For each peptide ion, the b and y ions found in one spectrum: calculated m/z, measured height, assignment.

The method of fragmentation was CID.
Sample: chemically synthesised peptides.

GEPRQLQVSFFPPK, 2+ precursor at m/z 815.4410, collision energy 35
<peaks>
- 244.166 ... 1 = y2
- 284.124 ... 1 = b3
- 341.218 ... 17 = y3
- 405.217 ... 1 = b7 2+
- 411.231 ... 1 = y7 2+
- 440.225 ... 1 = b4
- 454.751 ... 1 = b8 2+
- 475.261 ... 1 = y8 2+
- 488.287 ... 3 = y4
- 498.267 ... 1 = b9 2+
- 568.284 ... 1 = b5
- 571.801 ... 1 = b10 2+
- 595.832 ... 1 = y10 2+
- 635.355 ... 1 = y5
- 645.336 ... 1 = b11 2+
- 681.368 ... 2 = b6
- 693.862 ... 3 = b12 2+
- 722.387 ... 76 = y6
- 722.409 ... 76 = y12 2+
- 742.388 ... 2 = b13 2+
- 786.930 ... 100 = y13 2+
- 809.426 ... 1 = b7
- 821.456 ... 1 = y7
- 908.495 ... 3 = b8
- 949.514 ... 1 = y8
- 995.527 ... 1 = b9
- 1062.598 ... 1 = y9
- 1142.595 ... 5 = b10
- 1190.657 ... 1 = y10
- 1289.664 ... 29 = b11
- 1386.716 ... 1 = b12
- 1443.811 ... 1 = y12
- 1483.769 ... 1 = b13
</peaks>

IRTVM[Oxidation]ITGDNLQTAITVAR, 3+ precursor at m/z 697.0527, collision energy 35
<peaks>
- 246.156 ... 10 = y2
- 270.192 ... 4 = b2
- 280.182 ... 1 = y5 2+
- 309.176 ... 28 = b5 2+
- 345.224 ... 12 = y3
- 365.718 ... 1 = b6 2+
- 371.240 ... 1 = b3
- 416.241 ... 9 = b7 2+
- 430.253 ... 10 = y8 2+
- 444.752 ... 2 = b8 2+
- 446.272 ... 38 = y4
- 470.309 ... 5 = b4
- 486.795 ... 9 = y9 2+
- 502.266 ... 5 = b9 2+
- 543.817 ... 3 = y10 2+
- 559.287 ... 63 = b10 2+
- 559.356 ... 63 = y5
- 601.330 ... 5 = y11 2+
- 615.829 ... 79 = b11 2+
- 617.344 ... 19 = b5
- 629.841 ... 12 = y12 2+
- 630.393 ... 45 = y6
- 679.858 ... 100 = b12 2+
- 680.365 ... 100 = y13 2+
- 730.382 ... 25 = b13 2+
- 730.428 ... 25 = b6
- 731.441 ... 57 = y7
- 736.907 ... 7 = y14 2+
- 810.425 ... 20 = y15 2+
- 822.443 ... 23 = b15 2+
- 831.476 ... 12 = b7
- 859.500 ... 51 = y8
- 872.967 ... 21 = b16 2+
- 888.497 ... 54 = b8
- 910.483 ... 6 = y17 2+
- 922.501 ... 15 = b17 2+
- 958.019 ... 9 = b18 2+
- 972.584 ... 11 = y9
- 988.533 ... 5 = y18 2+
- 1003.524 ... 10 = b9
- 1086.627 ... 3 = y10
- 1117.567 ... 12 = b10
- 1201.654 ... 1 = y11
- 1230.651 ... 9 = b11
- 1258.675 ... 4 = y12
- 1358.710 ... 2 = b12
- 1359.723 ... 1 = y13
- 1472.807 ... 1 = y14
</peaks>

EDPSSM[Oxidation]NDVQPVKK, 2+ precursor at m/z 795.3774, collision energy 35
<peaks>
- 245.077 ... 1 = b2
- 275.208 ... 1 = y2
- 342.130 ... 1 = b3
- 374.276 ... 1 = y3
- 407.245 ... 1 = y7 2+
- 429.162 ... 1 = b4
- 464.267 ... 1 = y8 2+
- 471.329 ... 12 = y4
- 516.194 ... 1 = b5
- 537.784 ... 1 = y9 2+
- 581.300 ... 2 = y10 2+
- 599.388 ... 2 = y5
- 624.816 ... 1 = y11 2+
- 663.229 ... 1 = b6
- 673.343 ... 100 = y12 2+
- 698.456 ... 8 = y6
- 722.325 ... 2 = b13 2+
- 730.856 ... 2 = y13 2+
- 813.483 ... 1 = y7
- 892.299 ... 3 = b8
- 927.526 ... 2 = y8
- 991.367 ... 2 = b9
- 1074.561 ... 1 = y9
- 1119.426 ... 5 = b10
- 1161.593 ... 1 = y10
- 1216.479 ... 1 = b11
- 1248.625 ... 1 = y11
- 1315.547 ... 1 = b12
- 1345.678 ... 1 = y12
- 1443.642 ... 1 = b13
</peaks>

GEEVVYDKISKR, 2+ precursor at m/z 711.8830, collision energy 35
<peaks>
- 303.214 ... 2 = y2
- 316.114 ... 20 = b3
- 390.246 ... 13 = y3
- 415.182 ... 19 = b4
- 455.261 ... 7 = y7 2+
- 460.722 ... 1 = b8 2+
- 503.330 ... 17 = y4
- 504.795 ... 17 = y8 2+
- 514.251 ... 11 = b5
- 517.264 ... 1 = b9 2+
- 554.330 ... 34 = y9 2+
- 618.851 ... 43 = y10 2+
- 631.425 ... 67 = y5
- 677.314 ... 6 = b6
- 683.372 ... 3 = y11 2+
- 746.452 ... 36 = y6
- 792.341 ... 9 = b7
- 909.515 ... 100 = y7
- 920.436 ... 3 = b8
- 1008.584 ... 61 = y8
- 1033.520 ... 15 = b9
- 1107.652 ... 8 = y9
- 1120.552 ... 4 = b10
- 1236.695 ... 3 = y10
- 1248.647 ... 14 = b11
</peaks>